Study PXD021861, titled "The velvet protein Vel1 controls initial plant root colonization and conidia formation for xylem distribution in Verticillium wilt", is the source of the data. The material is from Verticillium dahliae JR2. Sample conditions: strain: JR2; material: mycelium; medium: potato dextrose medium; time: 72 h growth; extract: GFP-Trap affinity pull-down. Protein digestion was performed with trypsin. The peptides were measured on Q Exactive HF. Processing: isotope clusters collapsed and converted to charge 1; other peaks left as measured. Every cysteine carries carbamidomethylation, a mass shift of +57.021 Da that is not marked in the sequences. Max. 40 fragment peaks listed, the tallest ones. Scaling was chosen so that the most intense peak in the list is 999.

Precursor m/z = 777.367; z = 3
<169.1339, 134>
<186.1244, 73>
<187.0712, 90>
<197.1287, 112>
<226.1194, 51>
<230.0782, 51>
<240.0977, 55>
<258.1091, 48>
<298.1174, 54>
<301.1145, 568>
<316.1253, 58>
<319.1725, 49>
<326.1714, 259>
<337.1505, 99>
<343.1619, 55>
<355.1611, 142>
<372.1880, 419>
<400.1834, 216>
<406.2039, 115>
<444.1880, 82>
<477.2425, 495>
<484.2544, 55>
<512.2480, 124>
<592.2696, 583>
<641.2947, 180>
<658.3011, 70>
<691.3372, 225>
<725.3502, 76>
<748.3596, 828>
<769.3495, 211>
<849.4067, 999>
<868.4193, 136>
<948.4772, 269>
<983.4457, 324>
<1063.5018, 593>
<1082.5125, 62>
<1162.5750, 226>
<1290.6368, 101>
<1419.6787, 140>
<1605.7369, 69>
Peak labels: [(319.1725, "y3"), (406.2039, "y4"), (477.2425, "y5"), (592.2696, "y6"), (691.3372, "y7"), (748.3596, "y8"), (849.4067, "y9"), (948.4772, "y10"), (1063.5018, "y11"), (1162.5750, "y12"), (1290.6368, "y13"), (1419.6787, "y14"), (187.0712, "b2"), (301.1145, "b3"), (400.1834, "b4"), (725.3502, "b7"), (372.1880, "a4"), (169.1339, "VP-28 internal"), (197.1287, "VP internal"), (230.0782, "DN internal"), (240.0977, "EQ-18 internal"), (258.1091, "EQ internal"), (326.1714, "PVE internal"), (343.1619, "QVD internal"), (444.1880, "WEQ internal"), (512.2480, "PVEW internal"), (641.2947, "PVEWE internal"), (769.3495, "PVEWEQ internal")]
Rank 1: ADNVPVEWEQVDVTGVDASSGR
Certainty: 99%
Modified residues: none | Molecular formula: C98H152N28O38 | Matched intensity: 86% | Cleavages seen: 16 of 21 | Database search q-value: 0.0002 | Protein: Isocitrate dehydrogenase [NAD] subunit 1, mitochondrial (BJF96_g6384, A0A2J8BZZ0) | Residues: 71-92 | Measured neutral mass: 2329.079 Da